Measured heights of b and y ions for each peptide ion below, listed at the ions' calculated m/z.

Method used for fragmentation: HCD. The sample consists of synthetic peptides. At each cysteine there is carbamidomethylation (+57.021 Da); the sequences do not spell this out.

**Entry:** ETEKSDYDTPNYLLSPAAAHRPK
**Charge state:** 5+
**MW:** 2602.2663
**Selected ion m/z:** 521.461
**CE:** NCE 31
             m/e    Abundance (%)              Ion
--------------------------------------------------
         147.113                7               y1
         231.098                4               b2
         244.166                7               y2
         269.166                2             y4²⁺
         283.168                4             y8³⁺
         304.685                2             y5²⁺
         340.204                6             y6²⁺
         375.722                7             y7²⁺
         400.267                5               y3
         424.248              100             y8²⁺
         467.764               60             y9²⁺
         488.235                3               b4
         512.288               13            y14³⁺
         524.307               66            y10²⁺
         535.220                3             b9²⁺
         537.326               10               y4
         580.849               13            y11²⁺
         608.363               14               y5
         640.768                3            b11²⁺
         662.380                6            y12²⁺
         679.400               12               y6
         722.299                3            b12²⁺
         750.437                9               y7
         847.490               12               y8
         934.522                4               y9
         968.384                4               b8
        1069.432               10               b9
        1280.528                3              b11
END

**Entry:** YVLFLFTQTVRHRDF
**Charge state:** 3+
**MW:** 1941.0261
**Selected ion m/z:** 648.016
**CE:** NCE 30
             m/e    Abundance (%)              Ion
--------------------------------------------------
         166.086               44               y1
         263.139               44               b2
         376.223                7               b3
         580.302               10             y9²⁺
         653.836               27            y10²⁺
         710.378               29            y11²⁺
         783.912               45            y12²⁺
         840.454              100            y13²⁺
         889.989                9            y14²⁺
END

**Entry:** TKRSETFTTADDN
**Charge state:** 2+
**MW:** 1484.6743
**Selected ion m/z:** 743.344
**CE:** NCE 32
             m/e    Abundance (%)              Ion
--------------------------------------------------
         133.061               67               y1
         230.150                5               b2
         248.088               60               y2
         352.190                3             b6²⁺
         363.115               38               y3
         386.251               16               b3
         425.725               13             b7²⁺
         434.152               27               y4
         473.283                4               b4
         476.248               36             b8²⁺
         526.772               50             b9²⁺
         535.199               23               y5
         562.291               36            b10²⁺
         602.326               32               b5
         619.804               99            b11²⁺
         636.247               14               y6
         677.318              100            b12²⁺
         692.821                2            y12²⁺
         703.373               25               b6
         783.316                4               y7
         850.442               70               b7
         951.489               60               b8
        1052.537               38               b9
        1123.574               46              b10
        1238.601               39              b11
        1256.539                7              y11
        1353.628               17              b12
END

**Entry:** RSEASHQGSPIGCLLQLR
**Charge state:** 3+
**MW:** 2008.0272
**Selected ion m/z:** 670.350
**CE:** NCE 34
             m/e    Abundance (%)              Ion
--------------------------------------------------
         175.119               88               y1
         288.203               11               y2
         334.659               19             b6²⁺
         373.183                9               b3
         398.688               36             b7²⁺
         427.199               37             b8²⁺
         470.715               27             b9²⁺
         529.346                8               y4
         531.252               28               b5
         535.313               14             y9²⁺
         668.311               56               b6
         684.310                8            b13²⁺
         740.852                9            b14²⁺
         802.460               10               y6
         859.482              100               y7
         883.454               88            y16²⁺
         940.423               24               b9
         972.566               31               y8
        1069.619               59               y9
        1156.651               12              y10
        1213.672               29              y11
END